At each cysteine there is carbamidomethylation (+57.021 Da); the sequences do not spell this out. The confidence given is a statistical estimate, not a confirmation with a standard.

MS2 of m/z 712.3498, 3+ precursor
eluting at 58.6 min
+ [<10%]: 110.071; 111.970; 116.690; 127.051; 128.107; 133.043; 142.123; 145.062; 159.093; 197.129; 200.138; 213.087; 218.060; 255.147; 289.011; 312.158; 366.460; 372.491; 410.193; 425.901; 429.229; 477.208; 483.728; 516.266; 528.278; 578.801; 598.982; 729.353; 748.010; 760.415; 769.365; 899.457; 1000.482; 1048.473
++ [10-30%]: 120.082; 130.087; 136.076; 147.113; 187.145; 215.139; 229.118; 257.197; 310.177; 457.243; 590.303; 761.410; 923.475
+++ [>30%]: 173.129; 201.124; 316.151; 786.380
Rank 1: SIDLSGCTSLTTIGNSAFYK [high, 99%]
Modifications: only the fixed ones | Elemental formula: C92H147N23O33S | Cleavages seen: 11 of 19 | Protein: Surface antigen BspA (TPE_1291, S6A3Q6) | Residues: 141-160 | Neutral mass: 2134.028 Da | Order taken from the database: S1-I2, G6-T12, N15-S16
Labelled peaks: 120.082 = Imm-F | 127.051 = internal SG-H2O | 130.087 = y1-NH3+ | 133.043 = Imm-C(cam) | 136.076 = Imm-Y | 145.062 = internal SG | 147.113 = y1+ | 173.129 = a2+ | 187.145 = internal LT-CO | 197.129 = internal LT-H2O | 201.124 = b2+ | 215.139 = internal LT | 218.060 = internal GC | 229.118 = internal ID | 310.177 = y2+ | 316.151 = b3+ | 429.229 = b4+ | 457.243 = y3+ | 516.266 = b5+ | 528.278 = y4+ | 729.353 = y6+ | 769.365 = y7-NH3+ | 786.380 = y7+ | 899.457 = y8+

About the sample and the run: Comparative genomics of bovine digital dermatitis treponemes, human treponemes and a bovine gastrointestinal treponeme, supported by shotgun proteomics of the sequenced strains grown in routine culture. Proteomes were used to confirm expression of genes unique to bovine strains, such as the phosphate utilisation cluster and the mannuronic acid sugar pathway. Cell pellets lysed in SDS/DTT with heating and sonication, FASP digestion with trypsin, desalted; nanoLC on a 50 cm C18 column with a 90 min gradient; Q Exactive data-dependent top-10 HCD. Conditions of this sample: organism: Treponema pedis; material: cell pellet. Protein cleavage by trypsin. The instrument used was Q Exactive.